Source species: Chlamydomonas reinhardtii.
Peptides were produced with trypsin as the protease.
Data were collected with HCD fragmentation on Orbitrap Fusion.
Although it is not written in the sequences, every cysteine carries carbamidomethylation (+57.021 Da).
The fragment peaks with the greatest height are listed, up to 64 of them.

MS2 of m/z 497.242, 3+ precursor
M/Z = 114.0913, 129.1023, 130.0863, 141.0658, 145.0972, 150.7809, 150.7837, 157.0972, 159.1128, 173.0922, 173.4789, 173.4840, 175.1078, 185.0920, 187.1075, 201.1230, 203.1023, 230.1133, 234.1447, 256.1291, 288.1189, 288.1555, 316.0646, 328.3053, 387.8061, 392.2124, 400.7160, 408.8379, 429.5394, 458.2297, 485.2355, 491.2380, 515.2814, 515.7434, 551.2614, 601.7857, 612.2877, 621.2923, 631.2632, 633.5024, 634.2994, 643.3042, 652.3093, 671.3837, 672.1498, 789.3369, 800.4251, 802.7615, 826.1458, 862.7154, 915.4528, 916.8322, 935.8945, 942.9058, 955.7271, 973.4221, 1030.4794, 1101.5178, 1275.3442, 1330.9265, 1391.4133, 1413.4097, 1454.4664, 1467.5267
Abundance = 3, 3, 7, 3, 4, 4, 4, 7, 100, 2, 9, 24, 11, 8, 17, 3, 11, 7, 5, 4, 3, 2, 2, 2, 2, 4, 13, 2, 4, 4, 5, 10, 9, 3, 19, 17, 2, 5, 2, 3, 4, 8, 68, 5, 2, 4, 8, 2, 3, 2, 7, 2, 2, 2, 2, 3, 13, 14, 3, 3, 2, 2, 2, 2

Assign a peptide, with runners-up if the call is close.
SVTTADDERPPSSK
How sure: almost certain

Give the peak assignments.
y2 +SK: 234.1447
y5 +PPS: 515.2814
y6 +R: 671.3837
y7 +E: 800.4251
y7++: 400.7160
y8 +D: 915.4528
y8++: 458.2297
y9 +D: 1030.4794
y9++: 515.7434
y10 +A: 1101.5178
y10++: 551.2614
y11++ +T: 601.7857
y12++ +T: 652.3093
b2 +SV: 187.1075
b3 +T: 288.1555
y1-H2O: 129.1023
y1-NH3: 130.0863
y12-H2O++: 643.3042
a2: 159.1128
precursor-H2O+++: 491.2380
internal TA-CO: 145.0972
internal PS-CO: 157.0972
internal TA: 173.0922
internal TT-CO: 175.1078
internal PS: 185.0920
internal VT: 201.1230
internal TT: 203.1023
internal TAD: 288.1189

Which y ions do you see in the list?
y2, y5, y6, y7, y8, y9, y10, y11 and y12.

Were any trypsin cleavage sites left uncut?
It has none.